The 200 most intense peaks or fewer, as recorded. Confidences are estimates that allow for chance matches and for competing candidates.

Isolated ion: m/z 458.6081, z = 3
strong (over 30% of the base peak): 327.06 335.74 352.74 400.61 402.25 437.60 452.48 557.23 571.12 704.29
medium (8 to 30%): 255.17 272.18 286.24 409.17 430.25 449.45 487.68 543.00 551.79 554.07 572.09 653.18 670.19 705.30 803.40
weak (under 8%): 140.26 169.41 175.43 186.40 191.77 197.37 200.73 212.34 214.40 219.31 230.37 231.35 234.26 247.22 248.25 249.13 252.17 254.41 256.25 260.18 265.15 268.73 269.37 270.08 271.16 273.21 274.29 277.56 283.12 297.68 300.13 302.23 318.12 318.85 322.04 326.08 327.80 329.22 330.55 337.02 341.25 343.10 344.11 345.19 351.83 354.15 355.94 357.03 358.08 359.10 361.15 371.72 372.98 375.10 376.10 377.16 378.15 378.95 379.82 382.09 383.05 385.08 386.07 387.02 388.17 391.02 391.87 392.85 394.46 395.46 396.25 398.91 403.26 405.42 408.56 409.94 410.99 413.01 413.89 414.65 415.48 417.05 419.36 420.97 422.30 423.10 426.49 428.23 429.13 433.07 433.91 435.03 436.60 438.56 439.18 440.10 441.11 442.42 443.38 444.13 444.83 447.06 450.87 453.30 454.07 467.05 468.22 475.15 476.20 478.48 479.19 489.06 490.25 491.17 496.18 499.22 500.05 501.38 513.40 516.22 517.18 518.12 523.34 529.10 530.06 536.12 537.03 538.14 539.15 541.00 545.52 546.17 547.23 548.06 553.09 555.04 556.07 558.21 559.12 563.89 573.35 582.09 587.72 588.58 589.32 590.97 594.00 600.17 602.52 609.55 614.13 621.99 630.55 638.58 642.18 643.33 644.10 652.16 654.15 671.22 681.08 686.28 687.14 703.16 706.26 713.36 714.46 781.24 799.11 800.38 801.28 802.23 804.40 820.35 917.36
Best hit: (tmt)-LTLFVNGQPR [0.99]
Modifications: a TMT 6/10/11-plex tag on the N-terminus
Chemical formula: C60[13C]4H105N16[15N]O16
Theoretical neutral mass: 1372.8030 Da
Error: -0.4 ppm
Share of listed intensity explained: 59%
Backbone bonds with an ion: 6 of 9
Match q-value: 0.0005
Source protein: Protein TFG (TFG, Q92734)
Residues: 86-95
Organism: Homo sapiens
Observed mass: 1372.802 Da
Matched peaks:
m/z 402.25: b5^2
m/z 704.29: b4
m/z 571.12: y5
m/z 557.23: b3
m/z 452.48: precursor-H2O^3
m/z 352.74: b4^2
m/z 335.74: y6^2
m/z 272.18: y2
m/z 705.30: b4+i
m/z 653.18: y6-NH3
m/z 286.24: y5^2
m/z 803.40: b5
m/z 487.68: b7^2
m/z 572.09: y5+i
m/z 551.79: b8^2
m/z 409.17: y7^2
m/z 670.19: y6
m/z 440.10: y4-NH3
m/z 558.21: b3+i
m/z 382.09: y3-H2O
m/z 804.40: b5+i
m/z 654.15: y6-NH3+i
m/z 444.13: b2
m/z 441.11: y4-NH3+i
m/z 671.22: y6+i

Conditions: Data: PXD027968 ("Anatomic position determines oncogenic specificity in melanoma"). Species sampled: Homo sapiens. The sample: strain: WM3918; material: melanoma cells; genotype: CRKL overexpression; extract: anti-V5 immunoprecipitation; multiplexed groups: V5-tagged CRKL bait (6 replicates) and untagged CRKL control (5 replicates). Enzyme: trypsin. Instrument used: Orbitrap Fusion Lumos. Fragmentation used: CID. MS2 resolution: low (0.5 m/z tolerance).